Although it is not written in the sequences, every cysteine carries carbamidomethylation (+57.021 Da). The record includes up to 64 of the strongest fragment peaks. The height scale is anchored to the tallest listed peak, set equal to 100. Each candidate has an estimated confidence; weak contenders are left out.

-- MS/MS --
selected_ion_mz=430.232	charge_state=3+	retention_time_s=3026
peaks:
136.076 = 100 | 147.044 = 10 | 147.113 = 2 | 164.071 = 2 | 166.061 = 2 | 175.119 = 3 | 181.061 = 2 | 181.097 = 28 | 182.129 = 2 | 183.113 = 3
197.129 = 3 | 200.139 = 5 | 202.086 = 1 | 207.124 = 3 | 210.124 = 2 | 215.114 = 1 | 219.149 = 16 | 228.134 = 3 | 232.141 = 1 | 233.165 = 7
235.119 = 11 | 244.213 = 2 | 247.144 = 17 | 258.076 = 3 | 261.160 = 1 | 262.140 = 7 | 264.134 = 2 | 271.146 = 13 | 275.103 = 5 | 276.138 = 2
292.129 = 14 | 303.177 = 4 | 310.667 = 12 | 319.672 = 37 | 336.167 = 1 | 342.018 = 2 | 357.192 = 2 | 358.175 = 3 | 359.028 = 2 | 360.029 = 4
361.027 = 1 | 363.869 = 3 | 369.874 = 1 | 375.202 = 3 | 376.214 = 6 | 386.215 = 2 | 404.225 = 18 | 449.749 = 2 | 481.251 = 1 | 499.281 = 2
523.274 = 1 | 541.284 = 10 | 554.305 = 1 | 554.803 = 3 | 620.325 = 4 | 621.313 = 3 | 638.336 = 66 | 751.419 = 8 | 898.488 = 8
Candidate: YQVFLPHTAGR (0.99)
Elemental formula: C60H89N17O15 | Theoretical neutral mass: 1287.6724 Da | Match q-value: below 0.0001 | Precursor neutral mass: 1287.674 Da | Stretches of unproven order: Y1-Q2
Labelled peaks: 136.076 is imm. Y, 638.336 is y6, 319.672 is y6 2+, 404.225 is y4, 247.144 is internal-VF, 219.149 is internal-VF-CO, 292.129 is b2, 271.146 is y5 2+, 310.667 is y6-H2O 2+, 235.119 is internal-PH, 541.284 is y5, 751.419 is y7, 898.488 is y8, 262.140 is y5-H2O 2+, 233.165 is internal-FL-CO, 376.214 is y7 2+, 275.103 is b2-NH3, 200.139 is internal-QV-CO, 303.177 is y3, 620.325 is y6-H2O, 175.119 is y1, 228.134 is internal-QV, 207.124 is internal-PH-CO, 375.202 is internal-QVF, 621.313 is y6-NH3, 554.803 is y10-NH3 2+, 386.215 is y4-H2O, 449.749 is y8 2+, 499.281 is y9 2+, 264.134 is a2, 261.160 is internal-FL, 215.114 is y2-NH3, 554.305 is y10-H2O 2+, 336.167 is internal-PHT, 232.141 is y2, 523.274 is y5-H2O

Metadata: The sample material stems from Entamoeba histolytica HM-1:IMSS. Sample conditions: strain: HM-1:IMSS; material: trophozoites; genotype: HA-EhRacM overexpression; treatment: DSP crosslinking; medium: BIS medium; extract: anti-HA co-immunoprecipitation eluate. The peptides come from proteins digested with trypsin. Acquired on Orbitrap Fusion Lumos.